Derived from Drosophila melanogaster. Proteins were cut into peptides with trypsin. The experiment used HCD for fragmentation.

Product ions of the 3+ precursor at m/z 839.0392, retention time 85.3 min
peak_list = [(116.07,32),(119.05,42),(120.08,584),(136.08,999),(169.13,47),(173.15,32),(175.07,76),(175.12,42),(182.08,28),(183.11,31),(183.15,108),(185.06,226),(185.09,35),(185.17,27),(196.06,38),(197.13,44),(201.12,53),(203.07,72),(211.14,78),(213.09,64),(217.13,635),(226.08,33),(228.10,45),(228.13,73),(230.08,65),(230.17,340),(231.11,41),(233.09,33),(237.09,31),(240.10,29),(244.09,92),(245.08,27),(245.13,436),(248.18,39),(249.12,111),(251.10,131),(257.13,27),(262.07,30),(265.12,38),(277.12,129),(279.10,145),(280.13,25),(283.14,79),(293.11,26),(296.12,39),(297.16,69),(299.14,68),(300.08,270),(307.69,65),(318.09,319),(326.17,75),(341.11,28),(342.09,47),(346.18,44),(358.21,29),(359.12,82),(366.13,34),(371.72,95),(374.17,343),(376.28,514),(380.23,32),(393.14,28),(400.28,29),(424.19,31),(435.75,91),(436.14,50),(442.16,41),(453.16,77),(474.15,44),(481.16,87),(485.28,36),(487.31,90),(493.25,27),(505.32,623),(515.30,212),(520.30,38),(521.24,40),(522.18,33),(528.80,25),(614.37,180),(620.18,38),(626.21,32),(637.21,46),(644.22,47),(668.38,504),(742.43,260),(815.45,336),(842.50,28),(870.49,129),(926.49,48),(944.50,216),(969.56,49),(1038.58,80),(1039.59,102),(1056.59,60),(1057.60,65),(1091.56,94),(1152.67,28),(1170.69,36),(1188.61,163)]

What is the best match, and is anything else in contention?
DSDYYDNEDPLPFEFYEK[TMT6plex]
How sure: 99%

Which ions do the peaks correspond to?
120.08,immonium F
136.08,immonium Y
175.07,a2
183.15,internal PL-CO
185.06,b2-H2O
185.09,internal DP-CO
203.07,b2
211.14,internal PL
213.09,internal DP
217.13,internal PF-CO
226.08,internal NE-H2O
230.08,internal DN
230.17,whole tag
244.09,internal NE
245.08,internal ED
245.13,internal PF
249.12,internal FE-CO
251.10,internal DY-CO
265.12,internal YE-CO
277.12,internal FE
279.10,internal DY
293.11,internal YE
300.08,b3-H2O
318.09,b3
326.17,internal DPL
341.11,internal DNE-H2O
358.21,internal LPF
359.12,internal DNE
366.13,internal SDY
374.17,internal PFE
376.28,y1
393.14,internal YDN
424.19,internal FEF
442.16,internal DYY
453.16,a4
474.15,internal DNED
481.16,b4
487.31,y2-H2O
505.32,y2
521.24,internal PFEF
522.18,internal YDNE
626.21,b5-H2O
644.22,b5
668.38,y3
815.45,y4
926.49,y5-H2O
944.50,y5
1091.56,y6
1188.61,y7

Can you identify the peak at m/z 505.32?
Peak m/z 505.32 -> y2: the last 2 residues (EK), charge 1+.

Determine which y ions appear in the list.
y1, y2, y3, y4, y5, y6 and y7.

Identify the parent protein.
Endonuclease G inhibitor, isoform A (EndoGI, Q9V3V9), residues 328 to 345.

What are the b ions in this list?
b2, b3, b4 and b5.